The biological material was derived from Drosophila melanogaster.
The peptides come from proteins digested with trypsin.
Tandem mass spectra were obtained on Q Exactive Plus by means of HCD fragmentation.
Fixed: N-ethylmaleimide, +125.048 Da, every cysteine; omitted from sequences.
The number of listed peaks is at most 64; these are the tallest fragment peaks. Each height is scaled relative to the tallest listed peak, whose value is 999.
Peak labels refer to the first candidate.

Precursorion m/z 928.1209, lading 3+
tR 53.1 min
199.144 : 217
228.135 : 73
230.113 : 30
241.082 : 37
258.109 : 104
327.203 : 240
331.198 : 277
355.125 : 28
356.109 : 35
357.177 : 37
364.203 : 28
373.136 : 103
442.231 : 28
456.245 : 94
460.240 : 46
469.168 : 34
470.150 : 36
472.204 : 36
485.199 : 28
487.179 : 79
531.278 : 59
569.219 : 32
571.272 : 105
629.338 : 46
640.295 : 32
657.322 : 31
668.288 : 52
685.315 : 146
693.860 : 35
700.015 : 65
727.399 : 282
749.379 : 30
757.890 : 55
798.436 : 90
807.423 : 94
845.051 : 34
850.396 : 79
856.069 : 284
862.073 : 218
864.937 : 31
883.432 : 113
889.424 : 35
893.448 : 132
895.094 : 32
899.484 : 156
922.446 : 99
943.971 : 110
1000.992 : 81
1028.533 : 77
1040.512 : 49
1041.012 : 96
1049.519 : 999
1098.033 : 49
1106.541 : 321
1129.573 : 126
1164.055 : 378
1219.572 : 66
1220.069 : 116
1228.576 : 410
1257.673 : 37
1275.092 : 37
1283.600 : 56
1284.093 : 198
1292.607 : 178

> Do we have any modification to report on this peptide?
No, there is none to report.

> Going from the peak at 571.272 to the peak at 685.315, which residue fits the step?
Gap 114.043: asparagine (N), residue mass 114.043.

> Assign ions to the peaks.
y3 331.198
y4 460.240
y5 531.278
y7 727.399
y7^2+ 364.203
y8 798.436
y9 899.484
y10 1028.533
y11 1129.573
y12 1257.673
y12^2+ 629.338
y13^2+ 693.860
y14^2+ 757.890
y15^2+ 807.423
y16^2+ 864.937
y17^2+ 893.448
y18^2+ 943.971
y19^2+ 1000.992
y20^2+ 1049.519
y21^2+ 1106.541
y22^2+ 1164.055
y23^2+ 1228.576
y24^2+ 1292.607
y24^3+ 862.073
y25^3+ 895.094
b2 199.144
b3 327.203
b4 456.245
b5 571.272
b6 685.315
y4-H2O 442.231
y14-NH3^2+ 749.379
y20-H2O^2+ 1040.512
y20-NH3^2+ 1041.012
y21-NH3^2+ 1098.033
y23-H2O^2+ 1219.572
y23-NH3^2+ 1220.069
y24-H2O^2+ 1283.600
y24-NH3^2+ 1284.093
b6-NH3 668.288
a6 657.322
parent-NH3^3+ 922.446
VQ internal 228.135
QE-CO internal 230.113
QE internal 258.109
QED-H2O internal 355.125
VQE internal 357.177
QED internal 373.136
VQED internal 472.204
PNTGD internal 485.199
QEDN internal 487.179

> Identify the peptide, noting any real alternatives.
{"VVQEDNPNTGDVQEKTETAPVAEPSK": "confident"}